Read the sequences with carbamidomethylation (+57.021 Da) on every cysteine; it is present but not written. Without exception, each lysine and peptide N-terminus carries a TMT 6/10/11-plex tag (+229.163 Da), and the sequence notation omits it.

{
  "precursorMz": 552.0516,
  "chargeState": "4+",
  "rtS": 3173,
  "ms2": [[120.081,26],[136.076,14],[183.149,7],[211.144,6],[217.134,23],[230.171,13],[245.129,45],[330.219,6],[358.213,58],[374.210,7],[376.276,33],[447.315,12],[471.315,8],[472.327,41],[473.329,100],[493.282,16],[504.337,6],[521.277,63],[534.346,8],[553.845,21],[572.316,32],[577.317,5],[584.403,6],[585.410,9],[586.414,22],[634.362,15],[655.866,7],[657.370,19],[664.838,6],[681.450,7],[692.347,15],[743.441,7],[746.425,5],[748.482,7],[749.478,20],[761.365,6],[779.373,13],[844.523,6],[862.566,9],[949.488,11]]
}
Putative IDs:
1) EFADSLGIPFLETSAK with a sodium ion in place of a proton (+21.982 Da); the site is not settled, very likely
Precursor neutral mass: 2204.177 Da
Labelled peaks: [(120.081, "imm. F"), (230.171, "tag ion"), (358.213, "internal IPF"), (376.276, "y1"), (447.315, "y2"), (534.346, "y3"), (572.316, "y8++"), (577.317, "b3"), (657.370, "y10++"), (692.347, "b4"), (761.365, "b5-H2O"), (779.373, "b5"), (949.488, "b7")]

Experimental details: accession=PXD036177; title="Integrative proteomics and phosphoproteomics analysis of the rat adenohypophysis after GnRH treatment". The sample was prepared from Rattus norvegicus. The sample: material: adenohypophysis; multiplexed conditions: negative control and GnRH (gonadorelin) treated. enzyme=trypsin. Fragmentation by HCD; spectra measured on Q Exactive HF.